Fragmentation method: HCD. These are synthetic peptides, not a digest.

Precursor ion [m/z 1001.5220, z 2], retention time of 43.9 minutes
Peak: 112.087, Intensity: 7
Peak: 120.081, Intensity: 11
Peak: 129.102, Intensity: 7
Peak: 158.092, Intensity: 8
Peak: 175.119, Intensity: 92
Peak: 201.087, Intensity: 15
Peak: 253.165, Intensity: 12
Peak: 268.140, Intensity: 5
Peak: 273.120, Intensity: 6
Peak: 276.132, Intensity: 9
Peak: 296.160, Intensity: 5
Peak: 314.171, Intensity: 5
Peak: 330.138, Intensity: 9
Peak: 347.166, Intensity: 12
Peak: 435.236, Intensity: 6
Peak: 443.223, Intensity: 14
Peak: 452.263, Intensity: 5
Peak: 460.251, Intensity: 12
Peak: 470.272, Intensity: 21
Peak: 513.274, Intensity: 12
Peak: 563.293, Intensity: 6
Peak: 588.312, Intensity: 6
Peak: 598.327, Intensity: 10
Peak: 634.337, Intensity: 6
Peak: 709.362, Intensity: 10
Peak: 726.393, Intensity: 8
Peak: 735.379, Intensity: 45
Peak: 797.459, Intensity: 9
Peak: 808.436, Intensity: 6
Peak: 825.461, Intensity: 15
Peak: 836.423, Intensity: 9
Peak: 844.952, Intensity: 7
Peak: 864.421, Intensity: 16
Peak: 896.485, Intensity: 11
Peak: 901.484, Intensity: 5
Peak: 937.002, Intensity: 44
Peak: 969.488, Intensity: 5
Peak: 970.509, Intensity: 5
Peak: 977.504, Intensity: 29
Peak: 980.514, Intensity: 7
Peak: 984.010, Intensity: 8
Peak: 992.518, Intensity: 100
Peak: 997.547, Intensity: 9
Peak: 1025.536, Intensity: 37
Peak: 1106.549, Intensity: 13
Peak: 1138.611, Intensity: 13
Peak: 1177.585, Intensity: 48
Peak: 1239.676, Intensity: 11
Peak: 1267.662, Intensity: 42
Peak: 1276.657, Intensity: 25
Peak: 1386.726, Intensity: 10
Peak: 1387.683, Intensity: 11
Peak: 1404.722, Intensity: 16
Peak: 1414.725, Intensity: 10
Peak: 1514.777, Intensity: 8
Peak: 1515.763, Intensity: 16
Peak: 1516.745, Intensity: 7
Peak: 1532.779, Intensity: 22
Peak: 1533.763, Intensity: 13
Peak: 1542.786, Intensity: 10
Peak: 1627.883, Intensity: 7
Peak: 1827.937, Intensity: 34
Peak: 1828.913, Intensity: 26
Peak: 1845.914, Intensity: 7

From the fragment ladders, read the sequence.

The precursor appears at m/z 1001.5220 with charge 2+; its neutral mass is 2001.029 Da.

y series | from C-terminus | start H2O + H+ (19.018):
y1 175.119: +156.101 = R
y3 347.166: +172.047 = a gap consistent with D + G
y4 460.251: +113.085 = L/I
y5 588.312: +128.061 = Q
y6 735.379: +147.067 = F
y7 864.421: +129.042 = E
y8 977.504: +113.083 = L/I
y9 1106.549: +129.045 = E
y10 1177.585: +71.036 = A
y11 1276.657: +99.072 = V
y12 1404.722: +128.065 = Q
y13 1532.779: +128.057 = Q
MH+ - last y ion: 469.26 = a stretch of undetermined residues

b ladder from the N-terminus, baseline proton = 1.007:
b2 201.087: +200.080 = a gap consistent with A + E
b3 314.171: +113.084 = L/I
b4 470.272: +156.101 = R
b5 598.327: +128.055 = Q
b6 726.393: +128.066 = Q
b7 825.461: +99.068 = V
b8 896.485: +71.024 = A
b9 1025.536: +129.051 = E
b10 1138.611: +113.075 = L/I
b11 1267.662: +129.051 = E
b12 1414.725: +147.063 = F
b13 1542.786: +128.061 = Q
b? 1827.937: +285.151 = a gap consistent with E + R, or V + W
Delta (MH+ - H2O - last b): 156.09 = R

Sequence with mass gaps: [200.080]LRQQVAELEFQL[172.047]R. L = Leu or Ile.

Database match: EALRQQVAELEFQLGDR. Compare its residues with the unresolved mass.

- EA: calculated 200.080, observed 200.080
- GD: calculated 172.048, observed 172.047
Calculated mass 2001.028 Da; observed 2001.029 Da.

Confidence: high
Identified fragments: [(992.518, "p-H2O++"), (175.119, "y1"), (1177.585, "y10"), (735.379, "y6"), (937.002, "y16++"), (1267.662, "b11"), (1025.536, "b9"), (1827.937, "b16"), (977.504, "y8"), (1276.657, "y11"), (1532.779, "y13"), (470.272, "b4"), (864.421, "y7"), (1515.763, "y13-NH3"), (1404.722, "y12"), (201.087, "b2"), (825.461, "b7"), (443.223, "y4-NH3"), (1106.549, "y9"), (1138.611, "b10"), (347.166, "y3"), (460.251, "y4"), (513.274, "b9++"), (120.081, "Imm-F"), (1239.676, "a11"), (1387.683, "y12-NH3"), (896.485, "b8"), (1542.786, "b13"), (1414.725, "b12"), (1386.726, "y12-H2O"), (598.327, "b5"), (709.362, "b6-NH3"), (330.138, "y3-NH3"), (836.423, "y14-NH3++"), (997.547, "a9"), (276.132, "internal FQ"), (797.459, "a7"), (158.092, "y1-NH3"), (1514.777, "y13-H2O"), (726.393, "b6"), (112.087, "Imm-R-NH3"), (844.952, "y14++"), (588.312, "y5"), (634.337, "b11++"), (808.436, "b7-NH3"), (273.120, "y2-NH3"), (452.263, "b4-H2O"), (296.160, "b3-H2O"), (901.484, "y15++"), (314.171, "b3")]